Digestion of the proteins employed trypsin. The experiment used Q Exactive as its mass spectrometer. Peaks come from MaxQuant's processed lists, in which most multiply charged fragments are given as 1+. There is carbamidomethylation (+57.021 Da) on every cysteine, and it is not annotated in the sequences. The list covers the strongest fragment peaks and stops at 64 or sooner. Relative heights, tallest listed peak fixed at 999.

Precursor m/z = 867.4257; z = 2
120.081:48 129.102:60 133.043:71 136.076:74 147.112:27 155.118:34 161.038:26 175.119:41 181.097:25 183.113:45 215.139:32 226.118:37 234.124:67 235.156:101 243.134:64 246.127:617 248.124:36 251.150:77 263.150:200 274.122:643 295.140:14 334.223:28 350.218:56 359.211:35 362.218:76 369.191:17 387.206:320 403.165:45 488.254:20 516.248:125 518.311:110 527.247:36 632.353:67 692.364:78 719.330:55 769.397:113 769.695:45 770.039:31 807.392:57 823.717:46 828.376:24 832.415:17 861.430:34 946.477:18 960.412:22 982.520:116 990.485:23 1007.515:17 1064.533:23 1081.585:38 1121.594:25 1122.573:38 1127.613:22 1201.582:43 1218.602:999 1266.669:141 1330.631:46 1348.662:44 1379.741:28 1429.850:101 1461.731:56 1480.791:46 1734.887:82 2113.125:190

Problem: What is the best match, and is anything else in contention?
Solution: CILEPGGSIDATEMLK
Chance of being right: 0.99

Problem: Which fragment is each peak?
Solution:
* 1218.602 = y12
* 274.122 = b2
* 246.127 = a2
* 387.206 = b3
* 516.248 = b4
* 692.364 = y6
* 133.043 = a1
* 243.134 = LE internal
* 129.102 = y1-H2O
* 807.392 = y7
* 1201.582 = y12-NH3
* 527.247 = PGGSID internal
* 359.211 = a3
* 215.139 = LE-CO internal
* 147.112 = y1
* 1064.533 = y10
* 990.485 = y9-NH3
* 488.254 = a4
* 369.191 = b3-H2O
* 1007.515 = y9

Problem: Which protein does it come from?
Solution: Peptidase M3A/M3B catalytic domain-containing protein (NEMVEDRAFT_v1g178888, A7RJZ8), residues 631 to 646.

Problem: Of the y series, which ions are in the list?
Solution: y1, y6, y7, y9, y10 and y12.

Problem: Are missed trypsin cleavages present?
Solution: Zero.